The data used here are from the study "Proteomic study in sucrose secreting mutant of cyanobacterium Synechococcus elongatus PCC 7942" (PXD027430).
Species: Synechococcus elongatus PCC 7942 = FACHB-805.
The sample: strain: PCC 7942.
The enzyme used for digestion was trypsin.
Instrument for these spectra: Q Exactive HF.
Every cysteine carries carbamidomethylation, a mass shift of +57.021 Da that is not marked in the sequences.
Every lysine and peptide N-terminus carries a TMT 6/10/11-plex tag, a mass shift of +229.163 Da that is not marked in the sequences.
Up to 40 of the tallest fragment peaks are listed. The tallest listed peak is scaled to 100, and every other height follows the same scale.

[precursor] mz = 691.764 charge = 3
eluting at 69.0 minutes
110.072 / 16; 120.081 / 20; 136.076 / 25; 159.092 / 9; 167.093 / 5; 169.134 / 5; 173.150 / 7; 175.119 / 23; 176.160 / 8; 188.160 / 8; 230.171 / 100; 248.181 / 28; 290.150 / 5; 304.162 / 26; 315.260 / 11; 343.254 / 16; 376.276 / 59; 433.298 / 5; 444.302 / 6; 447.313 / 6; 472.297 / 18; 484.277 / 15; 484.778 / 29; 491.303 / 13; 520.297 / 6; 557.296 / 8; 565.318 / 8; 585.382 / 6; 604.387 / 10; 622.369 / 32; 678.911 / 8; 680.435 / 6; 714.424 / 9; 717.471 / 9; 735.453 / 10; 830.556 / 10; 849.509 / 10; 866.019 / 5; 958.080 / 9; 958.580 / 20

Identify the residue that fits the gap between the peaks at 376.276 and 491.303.
Measured gap 115.027 versus residue mass 115.027: a match to aspartate (D).

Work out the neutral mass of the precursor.
Result 2072.270 Da; calc: (m/z − 1.00728) × 3.

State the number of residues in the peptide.
The peptide is 12 residues long.

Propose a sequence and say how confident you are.
  LEIEGKDILIDK, probability 0.99

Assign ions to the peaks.
intact tag = 230.171, a1 = 315.260, b1 = 343.254, y1 = 376.276, a2 = 444.302, b2 = 472.297, y2 = 491.303, b3 = 585.382, y3 = 604.387, b7 2+ = 622.369, b8 2+ = 678.911, y8 2+ = 680.435, b4 = 714.424, y4 = 717.471, b9 2+ = 735.453, y5 = 830.556, b11 2+ = 849.509, y11 2+ = 866.019